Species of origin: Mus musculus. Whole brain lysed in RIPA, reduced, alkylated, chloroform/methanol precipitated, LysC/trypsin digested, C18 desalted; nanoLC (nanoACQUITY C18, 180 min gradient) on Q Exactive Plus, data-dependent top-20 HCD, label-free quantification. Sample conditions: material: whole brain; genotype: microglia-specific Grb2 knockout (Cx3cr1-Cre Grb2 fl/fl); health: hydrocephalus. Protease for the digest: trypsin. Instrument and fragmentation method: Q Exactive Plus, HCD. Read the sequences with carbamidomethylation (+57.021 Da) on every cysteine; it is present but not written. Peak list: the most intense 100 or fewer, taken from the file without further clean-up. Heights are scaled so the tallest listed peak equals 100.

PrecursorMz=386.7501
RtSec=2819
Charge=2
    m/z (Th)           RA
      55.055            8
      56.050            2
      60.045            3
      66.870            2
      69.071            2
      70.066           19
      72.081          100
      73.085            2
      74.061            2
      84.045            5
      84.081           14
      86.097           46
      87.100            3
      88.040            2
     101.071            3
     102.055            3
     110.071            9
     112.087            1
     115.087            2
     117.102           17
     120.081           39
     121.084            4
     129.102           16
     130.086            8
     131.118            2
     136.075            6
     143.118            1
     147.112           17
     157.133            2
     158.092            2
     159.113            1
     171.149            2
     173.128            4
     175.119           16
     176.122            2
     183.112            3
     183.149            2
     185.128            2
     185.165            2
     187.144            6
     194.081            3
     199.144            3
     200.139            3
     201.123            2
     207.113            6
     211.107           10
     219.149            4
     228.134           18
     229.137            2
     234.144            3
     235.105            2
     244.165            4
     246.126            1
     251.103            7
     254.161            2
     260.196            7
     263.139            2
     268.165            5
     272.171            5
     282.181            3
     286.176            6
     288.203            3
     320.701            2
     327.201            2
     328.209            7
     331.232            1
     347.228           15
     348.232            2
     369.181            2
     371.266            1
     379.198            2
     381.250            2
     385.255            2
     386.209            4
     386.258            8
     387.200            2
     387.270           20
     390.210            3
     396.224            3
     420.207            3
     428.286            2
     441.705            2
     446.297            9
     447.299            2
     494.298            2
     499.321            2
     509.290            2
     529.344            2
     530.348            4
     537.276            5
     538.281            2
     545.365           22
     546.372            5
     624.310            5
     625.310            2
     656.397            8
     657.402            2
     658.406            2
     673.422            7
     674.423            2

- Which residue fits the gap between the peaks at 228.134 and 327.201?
  The spacing of 99.067 matches valine (V), whose residue mass is 99.068.

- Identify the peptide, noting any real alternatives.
  VQVVSIK
Probability correct: 99%
Other possibilities: -

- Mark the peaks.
  147.112 [y1] | 260.196 [y2] | 347.228 [y3] | 446.297 [y4] | 545.365 [y5] | 673.422 [y6] | 228.134 [b2] | 327.201 [b3] | 129.102 [y1-H2O] | 130.086 [y1-NH3] | 428.286 [y4-H2O] | 656.397 [y6-NH3] | 328.209 [y6-H2O++] | 211.107 [b2-NH3] | 200.139 [a2] | 171.149 [int VV-CO] | 173.128 [int SI-CO] | 183.112 [int SI-H2O] | 199.144 [int VV] | 201.123 [int SI] | 268.165 [int VVS-H2O] | 286.176 [int VVS] | 60.045 [imm(S)] | 72.081 [imm(V)] | 84.045 [imm(Q-NH3)] | 84.081 [imm(K-NH3)] | 86.097 [imm(L/I)] | 101.071 [imm(Q)] | 73.085 [imm(V) 13C] | 87.100 [imm(L/I) 13C] | 229.137 [b2 13C] | 348.232 [y3 13C] | 447.299 [y4 13C] | 546.372 [y5 13C] | 657.402 [y6-NH3 13C] | 674.423 [y6 13C]

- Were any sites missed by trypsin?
  Missed sites: 0.

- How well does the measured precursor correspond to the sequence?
  Compared with the calculated m/z (386.7500), the error amounts to +0.3 ppm.

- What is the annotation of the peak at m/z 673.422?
  You are looking at y6 at m/z 673.422, which corresponds to the last 6 residues (QVVSIK), charge 1+.

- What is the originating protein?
  Guanine nucleotide-binding protein subunit alpha-13 (Gna13, P27601), residues 300 to 306.